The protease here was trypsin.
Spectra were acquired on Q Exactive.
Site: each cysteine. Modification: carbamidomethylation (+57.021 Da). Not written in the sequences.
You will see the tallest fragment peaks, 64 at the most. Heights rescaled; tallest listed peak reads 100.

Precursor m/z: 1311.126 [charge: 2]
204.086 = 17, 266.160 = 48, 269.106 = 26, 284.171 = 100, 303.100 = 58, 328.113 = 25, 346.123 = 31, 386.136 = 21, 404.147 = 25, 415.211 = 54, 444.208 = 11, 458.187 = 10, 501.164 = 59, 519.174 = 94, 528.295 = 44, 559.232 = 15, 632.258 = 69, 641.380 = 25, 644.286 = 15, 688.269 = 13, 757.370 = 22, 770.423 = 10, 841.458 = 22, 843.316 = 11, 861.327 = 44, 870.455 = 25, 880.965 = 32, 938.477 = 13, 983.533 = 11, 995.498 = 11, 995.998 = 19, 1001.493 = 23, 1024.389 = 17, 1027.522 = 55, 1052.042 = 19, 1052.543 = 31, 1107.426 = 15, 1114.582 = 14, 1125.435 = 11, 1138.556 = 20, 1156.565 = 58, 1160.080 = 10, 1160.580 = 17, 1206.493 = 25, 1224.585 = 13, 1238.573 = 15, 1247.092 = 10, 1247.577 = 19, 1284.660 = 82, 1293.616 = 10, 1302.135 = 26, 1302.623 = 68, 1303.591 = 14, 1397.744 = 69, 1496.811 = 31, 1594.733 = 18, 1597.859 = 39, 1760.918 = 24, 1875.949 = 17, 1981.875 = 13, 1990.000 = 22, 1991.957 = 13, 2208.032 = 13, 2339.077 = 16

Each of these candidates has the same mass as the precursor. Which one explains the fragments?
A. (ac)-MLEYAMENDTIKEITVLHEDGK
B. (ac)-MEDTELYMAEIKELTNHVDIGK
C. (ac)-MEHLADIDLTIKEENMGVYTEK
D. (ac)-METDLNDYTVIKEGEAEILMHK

Answer: D
Matches among the b and y ions: 2 for A, 5 for B, 3 for C and 28 for D.

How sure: near certain
Assigned peaks:
m/z 284.171: y(2)
m/z 415.211: y(3)
m/z 528.295: y(4)
m/z 641.380: y(5)
m/z 770.423: y(6)
m/z 841.458: y(7)
m/z 1027.522: y(9)
m/z 1156.565: y(10)
m/z 1284.660: y(11)
m/z 1397.744: y(12)
m/z 1496.811: y(13)
m/z 1597.859: y(14)
m/z 1760.918: y(15)
m/z 880.965: y(15)++
m/z 1875.949: y(16)
m/z 938.477: y(16)++
m/z 1990.000: y(17)
m/z 995.498: y(17)++
m/z 1052.042: y(18)++
m/z 1160.080: y(20)++
m/z 303.100: b(2)
m/z 404.147: b(3)
m/z 519.174: b(4)
m/z 632.258: b(5)
m/z 861.327: b(7)
m/z 1024.389: b(8)
m/z 1125.435: b(9)
m/z 1594.733: b(13)
m/z 266.160: y(2)-H2O
m/z 1138.556: y(10)-H2O
m/z 386.136: b(3)-H2O
m/z 501.164: b(4)-H2O
m/z 843.316: b(7)-H2O
m/z 1107.426: b(9)-H2O
m/z 1206.493: b(10)-H2O
m/z 1302.623: p-NH3++
m/z 269.106: int(MH)
m/z 328.113: int(ETD-H2O)
m/z 346.123: int(ETD)
m/z 444.208: int(TDLN)
m/z 458.187: int(DLND)
m/z 995.998: y(17)++ M+1
m/z 1052.543: y(18)++ M+1
m/z 1160.580: y(20)++ M+1